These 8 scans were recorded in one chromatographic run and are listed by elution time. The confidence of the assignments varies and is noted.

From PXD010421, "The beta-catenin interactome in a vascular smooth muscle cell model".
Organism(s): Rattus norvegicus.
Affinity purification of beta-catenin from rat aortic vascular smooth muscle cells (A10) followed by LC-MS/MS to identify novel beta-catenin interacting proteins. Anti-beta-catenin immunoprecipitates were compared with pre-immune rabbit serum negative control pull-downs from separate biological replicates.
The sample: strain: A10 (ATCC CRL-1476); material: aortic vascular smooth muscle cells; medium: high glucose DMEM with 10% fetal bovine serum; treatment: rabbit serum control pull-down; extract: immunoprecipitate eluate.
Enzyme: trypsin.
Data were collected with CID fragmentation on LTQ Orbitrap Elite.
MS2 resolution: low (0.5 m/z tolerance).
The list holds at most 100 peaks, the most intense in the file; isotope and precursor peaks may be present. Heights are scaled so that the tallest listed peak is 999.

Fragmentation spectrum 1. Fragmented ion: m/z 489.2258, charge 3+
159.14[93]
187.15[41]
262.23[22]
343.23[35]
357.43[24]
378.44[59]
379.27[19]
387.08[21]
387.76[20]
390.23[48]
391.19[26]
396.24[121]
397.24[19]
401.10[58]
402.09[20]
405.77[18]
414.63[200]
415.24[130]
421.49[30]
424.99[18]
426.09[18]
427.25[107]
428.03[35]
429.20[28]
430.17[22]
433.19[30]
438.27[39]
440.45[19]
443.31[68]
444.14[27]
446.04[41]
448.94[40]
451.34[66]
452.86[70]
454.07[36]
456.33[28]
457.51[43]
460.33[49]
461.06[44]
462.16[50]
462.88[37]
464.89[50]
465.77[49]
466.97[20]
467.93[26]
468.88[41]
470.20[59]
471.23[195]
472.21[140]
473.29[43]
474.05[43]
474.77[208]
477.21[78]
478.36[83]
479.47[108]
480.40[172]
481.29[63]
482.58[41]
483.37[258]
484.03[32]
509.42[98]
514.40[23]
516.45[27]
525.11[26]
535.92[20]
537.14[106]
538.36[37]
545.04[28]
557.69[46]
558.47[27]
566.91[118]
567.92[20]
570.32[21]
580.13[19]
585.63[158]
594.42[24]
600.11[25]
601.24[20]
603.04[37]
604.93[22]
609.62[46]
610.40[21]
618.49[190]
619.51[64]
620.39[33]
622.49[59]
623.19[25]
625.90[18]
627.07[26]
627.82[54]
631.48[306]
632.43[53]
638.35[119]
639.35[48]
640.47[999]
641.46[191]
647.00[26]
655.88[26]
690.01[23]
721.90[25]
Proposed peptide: SVFDLIDTFQSR, carrying a calcium ion in place of two protons (+37.947 Da) at an undetermined site (confidence 90%)
Fragment matches: a2+ (159.14), b2+ (187.15), y2+ (262.23), y3+ (390.23), y6++ (396.24), b7++ (414.63), precursor-H2O+++ (483.37), y8++ (509.42), y4+ (537.14), y9++ (566.91), y10-H2O++ (631.48), y5+ (638.35), y5+ isotope (639.35), y10++ (640.47)

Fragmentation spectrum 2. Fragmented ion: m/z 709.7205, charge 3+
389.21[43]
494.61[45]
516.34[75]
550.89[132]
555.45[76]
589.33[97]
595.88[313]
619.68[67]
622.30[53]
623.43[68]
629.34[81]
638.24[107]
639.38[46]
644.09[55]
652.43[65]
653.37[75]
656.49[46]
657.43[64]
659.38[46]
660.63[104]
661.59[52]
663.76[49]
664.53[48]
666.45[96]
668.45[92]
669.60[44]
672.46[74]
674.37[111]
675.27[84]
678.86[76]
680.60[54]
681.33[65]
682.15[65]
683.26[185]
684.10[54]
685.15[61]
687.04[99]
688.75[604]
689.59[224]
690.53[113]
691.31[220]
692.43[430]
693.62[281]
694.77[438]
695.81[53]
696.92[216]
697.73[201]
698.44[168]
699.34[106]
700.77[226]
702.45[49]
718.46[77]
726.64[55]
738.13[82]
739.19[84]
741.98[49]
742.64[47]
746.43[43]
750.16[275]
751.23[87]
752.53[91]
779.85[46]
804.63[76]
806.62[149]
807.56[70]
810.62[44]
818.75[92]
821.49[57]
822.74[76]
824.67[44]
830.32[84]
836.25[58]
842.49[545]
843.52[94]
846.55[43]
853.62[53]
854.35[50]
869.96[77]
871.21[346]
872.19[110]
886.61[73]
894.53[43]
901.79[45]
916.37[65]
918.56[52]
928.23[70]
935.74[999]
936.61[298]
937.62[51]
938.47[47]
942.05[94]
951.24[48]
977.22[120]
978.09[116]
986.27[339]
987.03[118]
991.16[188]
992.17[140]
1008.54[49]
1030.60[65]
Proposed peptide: [+57.0215]-VTEELLFELFHQAGPVIK (confidence 80%)
Fragment matches: b4+ (516.34), b5+ (629.34), y13++ (750.16), y14++ (806.62), y15++ (871.21), y16++ (935.74), y17++ (986.27), b17++ (991.16)

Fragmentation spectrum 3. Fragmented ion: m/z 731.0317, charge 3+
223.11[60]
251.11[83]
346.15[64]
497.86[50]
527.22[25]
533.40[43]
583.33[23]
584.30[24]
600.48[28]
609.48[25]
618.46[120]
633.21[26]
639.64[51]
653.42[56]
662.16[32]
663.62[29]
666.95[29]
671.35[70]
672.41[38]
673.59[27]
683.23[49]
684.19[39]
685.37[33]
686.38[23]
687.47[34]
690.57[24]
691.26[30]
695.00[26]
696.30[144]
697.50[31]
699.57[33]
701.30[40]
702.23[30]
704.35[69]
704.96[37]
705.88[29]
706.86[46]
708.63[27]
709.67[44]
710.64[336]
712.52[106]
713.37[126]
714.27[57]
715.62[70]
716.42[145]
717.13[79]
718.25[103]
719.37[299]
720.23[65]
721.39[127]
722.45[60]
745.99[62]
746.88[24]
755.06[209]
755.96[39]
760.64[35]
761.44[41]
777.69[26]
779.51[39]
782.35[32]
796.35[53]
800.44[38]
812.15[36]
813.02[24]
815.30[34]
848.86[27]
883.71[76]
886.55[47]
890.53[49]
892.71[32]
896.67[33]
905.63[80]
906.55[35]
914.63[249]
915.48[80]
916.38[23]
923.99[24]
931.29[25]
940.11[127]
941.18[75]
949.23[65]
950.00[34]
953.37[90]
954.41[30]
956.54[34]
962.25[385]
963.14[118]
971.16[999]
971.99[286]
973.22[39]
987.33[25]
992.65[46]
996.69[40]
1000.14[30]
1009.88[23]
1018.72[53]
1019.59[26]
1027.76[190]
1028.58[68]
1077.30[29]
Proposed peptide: HILGFDTGDAVLNEAAQILR, carrying a calcium ion in place of two protons (+37.947 Da) at an undetermined site (confidence 90%)
Fragment matches: b2+ (251.11), y5+ (600.48), b13++ (696.30), y14++ (755.06), y7+ (800.44), y17-H2O++ (905.63), y8+ or y17++ (914.63), y18-H2O++ (962.25), y18++ (971.16), y9+ or y19++ (1027.76)

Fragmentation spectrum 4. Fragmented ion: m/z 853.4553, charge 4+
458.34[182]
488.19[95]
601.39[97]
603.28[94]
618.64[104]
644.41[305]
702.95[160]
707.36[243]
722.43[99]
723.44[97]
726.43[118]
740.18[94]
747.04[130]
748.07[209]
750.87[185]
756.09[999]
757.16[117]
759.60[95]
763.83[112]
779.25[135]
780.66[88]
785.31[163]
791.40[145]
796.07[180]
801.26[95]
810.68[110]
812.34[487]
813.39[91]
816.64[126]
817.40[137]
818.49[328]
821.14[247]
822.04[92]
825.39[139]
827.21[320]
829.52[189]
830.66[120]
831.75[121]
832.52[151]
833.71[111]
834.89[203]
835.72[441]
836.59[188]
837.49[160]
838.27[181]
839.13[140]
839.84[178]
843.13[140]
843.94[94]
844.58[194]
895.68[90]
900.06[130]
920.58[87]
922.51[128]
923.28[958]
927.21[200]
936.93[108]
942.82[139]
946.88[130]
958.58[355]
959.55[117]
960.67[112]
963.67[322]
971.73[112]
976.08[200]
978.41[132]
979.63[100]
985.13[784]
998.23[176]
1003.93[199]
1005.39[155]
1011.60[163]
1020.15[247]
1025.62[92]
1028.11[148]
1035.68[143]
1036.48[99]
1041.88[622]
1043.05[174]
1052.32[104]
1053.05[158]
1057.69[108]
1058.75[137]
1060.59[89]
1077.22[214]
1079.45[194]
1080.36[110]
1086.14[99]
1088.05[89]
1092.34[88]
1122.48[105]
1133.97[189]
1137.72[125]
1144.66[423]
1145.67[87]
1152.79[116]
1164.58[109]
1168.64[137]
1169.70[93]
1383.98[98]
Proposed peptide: HVILGTQQFKPNEFASQINLSVENAWGILR with an M+1 precursor (confidence 75%) / HVILGTQ[+0.9840]QFKPNEFASQINLSVENAWGILR (confidence 5%)
Fragment matches, taking the likeliest candidate: y4+ (458.34), y5+ (644.41), b13++ (747.04), b20+++ (756.09), b22+++ (818.49), y7+ (829.52), y7+ isotope (830.66), b25+++ (923.28), y8+ (958.58), b17++ (963.67), b26+++ (985.13), b18++ (1020.15), b28+++ (1041.88), y9+ (1057.69), b19++ (1077.22), b20++ (1133.97), y10+ (1144.66), y10+ isotope (1145.67), b10+ (1152.79), b25++ (1383.98)

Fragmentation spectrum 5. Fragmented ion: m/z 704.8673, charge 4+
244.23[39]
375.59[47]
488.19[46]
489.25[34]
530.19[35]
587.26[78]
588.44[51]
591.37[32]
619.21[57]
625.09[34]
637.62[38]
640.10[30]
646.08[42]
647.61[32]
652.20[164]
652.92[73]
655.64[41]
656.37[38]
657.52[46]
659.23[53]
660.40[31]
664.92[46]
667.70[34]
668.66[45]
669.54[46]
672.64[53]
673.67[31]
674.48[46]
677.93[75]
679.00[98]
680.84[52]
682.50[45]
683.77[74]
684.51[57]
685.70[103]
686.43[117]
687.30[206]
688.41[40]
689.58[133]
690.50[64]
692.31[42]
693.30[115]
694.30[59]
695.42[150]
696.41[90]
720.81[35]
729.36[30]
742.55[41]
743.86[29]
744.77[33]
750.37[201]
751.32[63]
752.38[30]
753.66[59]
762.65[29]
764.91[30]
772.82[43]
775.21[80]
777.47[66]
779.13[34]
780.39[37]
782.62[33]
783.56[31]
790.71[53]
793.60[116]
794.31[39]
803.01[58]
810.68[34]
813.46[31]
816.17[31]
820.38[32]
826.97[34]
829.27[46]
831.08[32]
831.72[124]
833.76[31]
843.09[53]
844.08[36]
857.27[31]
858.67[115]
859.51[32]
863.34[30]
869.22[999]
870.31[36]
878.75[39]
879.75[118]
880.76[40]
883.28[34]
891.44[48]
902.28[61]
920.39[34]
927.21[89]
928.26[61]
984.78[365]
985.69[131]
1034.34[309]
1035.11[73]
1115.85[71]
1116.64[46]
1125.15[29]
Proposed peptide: unidentified

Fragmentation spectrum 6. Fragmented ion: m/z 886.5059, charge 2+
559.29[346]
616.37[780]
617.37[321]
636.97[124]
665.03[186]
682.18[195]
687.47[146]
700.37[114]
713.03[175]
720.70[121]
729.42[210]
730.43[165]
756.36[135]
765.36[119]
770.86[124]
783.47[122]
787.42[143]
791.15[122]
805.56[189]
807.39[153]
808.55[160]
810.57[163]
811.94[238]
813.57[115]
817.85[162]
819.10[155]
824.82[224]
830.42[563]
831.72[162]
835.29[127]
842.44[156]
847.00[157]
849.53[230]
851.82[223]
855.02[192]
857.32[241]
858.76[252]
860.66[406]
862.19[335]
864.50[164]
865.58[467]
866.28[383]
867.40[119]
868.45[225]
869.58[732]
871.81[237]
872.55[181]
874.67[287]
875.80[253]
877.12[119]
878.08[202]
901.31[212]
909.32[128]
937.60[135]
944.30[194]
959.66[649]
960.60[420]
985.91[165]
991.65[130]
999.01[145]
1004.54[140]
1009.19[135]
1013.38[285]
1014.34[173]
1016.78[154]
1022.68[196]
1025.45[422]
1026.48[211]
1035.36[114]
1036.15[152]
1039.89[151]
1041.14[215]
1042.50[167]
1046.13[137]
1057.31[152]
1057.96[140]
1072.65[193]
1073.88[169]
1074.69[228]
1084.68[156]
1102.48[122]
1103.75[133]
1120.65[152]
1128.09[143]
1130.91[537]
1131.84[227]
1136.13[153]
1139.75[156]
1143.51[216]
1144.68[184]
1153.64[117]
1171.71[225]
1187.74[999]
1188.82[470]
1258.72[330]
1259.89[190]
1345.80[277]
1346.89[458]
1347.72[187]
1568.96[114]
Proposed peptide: ILSISADIETIGE[+57.0215]ILK (confidence 60%) / ILSISADIETIGEILK[+57.0215] (confidence 10%)
Fragment matches, taking the likeliest candidate: y4+ (559.29), y5+ (616.37), y5+ isotope (617.37), b7+ (700.37), y6+ (729.42), b8+ (813.57), y7+ (830.42), y8+ (959.66), y8+ isotope (960.60), y9+ (1072.65), y10+ (1187.74), y10+ isotope (1188.82), y11+ (1258.72), y11+ isotope (1259.89), y12+ (1345.80)

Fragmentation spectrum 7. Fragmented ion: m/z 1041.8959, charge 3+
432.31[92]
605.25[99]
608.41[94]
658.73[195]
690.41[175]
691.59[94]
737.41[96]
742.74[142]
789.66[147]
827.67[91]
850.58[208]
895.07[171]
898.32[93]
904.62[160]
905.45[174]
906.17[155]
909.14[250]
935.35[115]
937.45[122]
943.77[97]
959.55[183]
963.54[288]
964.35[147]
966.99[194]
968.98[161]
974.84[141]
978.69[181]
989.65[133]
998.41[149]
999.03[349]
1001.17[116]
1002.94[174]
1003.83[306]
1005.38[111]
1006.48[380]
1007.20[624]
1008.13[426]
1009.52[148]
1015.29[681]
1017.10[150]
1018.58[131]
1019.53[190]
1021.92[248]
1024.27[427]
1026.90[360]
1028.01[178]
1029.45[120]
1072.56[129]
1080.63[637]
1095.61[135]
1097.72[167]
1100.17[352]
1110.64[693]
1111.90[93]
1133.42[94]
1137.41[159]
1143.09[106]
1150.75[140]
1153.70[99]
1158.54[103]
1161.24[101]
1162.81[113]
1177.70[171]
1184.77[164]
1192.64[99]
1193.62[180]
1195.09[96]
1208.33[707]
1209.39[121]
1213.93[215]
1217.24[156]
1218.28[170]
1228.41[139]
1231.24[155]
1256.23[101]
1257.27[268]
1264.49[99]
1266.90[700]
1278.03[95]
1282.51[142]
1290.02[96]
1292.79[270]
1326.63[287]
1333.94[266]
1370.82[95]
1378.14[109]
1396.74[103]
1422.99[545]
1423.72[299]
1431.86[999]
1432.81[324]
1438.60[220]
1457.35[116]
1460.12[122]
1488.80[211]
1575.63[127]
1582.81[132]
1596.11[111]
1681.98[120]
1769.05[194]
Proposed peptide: FVSRFTQEIFAFLISLIFIYETFYK with an M+1 precursor (confidence 99%)
Mods: none
Formula: C157H224N30O37
Explained intensity: 18%
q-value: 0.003
Order taken from the database: F1-T6, Q7-A11, S15-I17, Y20-T22, F23-K25
Fragment matches: b12++ (737.41), b14++ or y6+ (850.58), y7+ (963.54), y7+ isotope (964.35), b17++ (1007.20), b18++ (1080.63), y8+ (1110.64), b19++ (1137.41), y19++ (1193.62), b11+ (1326.63), b22++ (1333.94), y11+ (1423.72)

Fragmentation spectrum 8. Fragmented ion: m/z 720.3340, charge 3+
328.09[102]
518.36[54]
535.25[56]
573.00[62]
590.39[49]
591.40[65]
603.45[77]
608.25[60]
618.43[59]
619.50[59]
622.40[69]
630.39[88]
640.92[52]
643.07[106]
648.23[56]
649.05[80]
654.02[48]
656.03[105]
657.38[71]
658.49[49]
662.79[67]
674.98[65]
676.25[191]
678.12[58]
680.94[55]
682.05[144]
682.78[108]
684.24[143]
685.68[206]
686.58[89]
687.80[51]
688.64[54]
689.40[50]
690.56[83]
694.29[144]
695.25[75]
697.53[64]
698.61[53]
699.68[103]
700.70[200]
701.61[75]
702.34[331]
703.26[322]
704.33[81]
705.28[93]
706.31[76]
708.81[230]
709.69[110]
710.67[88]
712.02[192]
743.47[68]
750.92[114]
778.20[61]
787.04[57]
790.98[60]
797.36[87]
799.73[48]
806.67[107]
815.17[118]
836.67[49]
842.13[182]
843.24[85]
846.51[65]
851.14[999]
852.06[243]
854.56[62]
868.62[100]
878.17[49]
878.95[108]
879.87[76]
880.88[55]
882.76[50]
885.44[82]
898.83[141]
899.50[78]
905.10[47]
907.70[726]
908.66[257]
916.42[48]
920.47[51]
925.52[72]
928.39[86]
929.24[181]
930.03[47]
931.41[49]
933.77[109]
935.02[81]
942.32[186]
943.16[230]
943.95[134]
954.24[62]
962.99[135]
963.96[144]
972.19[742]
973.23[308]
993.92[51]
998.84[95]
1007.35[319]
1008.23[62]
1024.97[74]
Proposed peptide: DTELAEELLQWFLQEEK with a calcium ion in place of two protons (+37.947 Da) (unlocalised) (confidence 90%)
Fragment matches: b3-H2O+ (328.09), b11-H2O++ (656.03), y5+ (684.24), y11++ (750.92), y13++ (851.14), y14++ (907.70), y15++ (972.19), b16++ (1007.35)